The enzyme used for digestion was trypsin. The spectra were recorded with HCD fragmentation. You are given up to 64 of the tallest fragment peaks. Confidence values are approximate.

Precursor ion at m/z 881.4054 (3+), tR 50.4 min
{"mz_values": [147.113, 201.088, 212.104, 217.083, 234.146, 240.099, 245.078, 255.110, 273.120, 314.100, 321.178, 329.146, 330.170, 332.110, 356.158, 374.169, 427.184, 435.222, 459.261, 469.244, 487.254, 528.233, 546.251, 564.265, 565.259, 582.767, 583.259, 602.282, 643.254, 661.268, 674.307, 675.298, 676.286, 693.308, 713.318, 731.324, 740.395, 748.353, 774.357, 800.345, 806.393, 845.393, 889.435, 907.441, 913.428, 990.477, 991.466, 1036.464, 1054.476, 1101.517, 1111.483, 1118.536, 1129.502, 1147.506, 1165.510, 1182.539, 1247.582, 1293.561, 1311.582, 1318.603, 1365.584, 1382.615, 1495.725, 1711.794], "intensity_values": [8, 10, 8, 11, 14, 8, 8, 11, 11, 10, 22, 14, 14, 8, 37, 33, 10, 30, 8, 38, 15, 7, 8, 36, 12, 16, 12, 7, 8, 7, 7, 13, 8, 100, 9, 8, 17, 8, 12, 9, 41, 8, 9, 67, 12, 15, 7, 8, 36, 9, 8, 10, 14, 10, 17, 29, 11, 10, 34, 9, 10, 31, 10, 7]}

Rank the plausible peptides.
GSQTIDESLSELAEQM[+15.9949]TIEENSSK
Estimated confidence: 99%
Other candidates: -

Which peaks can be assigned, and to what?
147.113: y1, 234.146: y2, 321.178: y3, 435.222: y4, 564.265: y5, 693.308: y6, 806.393: y7, 907.441: y8, 1054.476: y9, 1182.539: y10, 1311.582: y11, 1382.615: y12, 748.353: y13^2, 273.120: b3, 374.169: b4, 487.254: b5, 602.282: b6, 731.324: b7, 546.251: y5-H2O, 675.298: y6-H2O, 676.286: y6-NH3, 889.435: y8-H2O, 990.477: y9-CH4SO, 1036.464: y9-H2O, 1118.536: y10-CH4SO, 1165.510: y10-NH3, 582.767: y10-H2O^2, 583.259: y10-NH3^2, 1247.582: y11-CH4SO, 1293.561: y11-H2O, 1365.584: y12-NH3, 255.110: b3-H2O, 356.158: b4-H2O, 469.244: b5-H2O, 713.318: b7-H2O, 800.345: b8-H2O, 913.428: b9-H2O, 1129.502: b11-H2O, 459.261: a5, 201.088: internal AE, 217.083: internal ES, 245.078: internal DE, 314.100: internal DES-H2O, 329.146: internal AEQ, 330.170: internal TID, 332.110: internal DES

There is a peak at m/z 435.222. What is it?
It is y4 at m/z 435.222: the last 4 residues (NSSK), charge 1+.

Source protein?
Cyclin-dependent kinase 17 (CDK17, Q00537), residues 14 to 37.

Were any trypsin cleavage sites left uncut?
None present.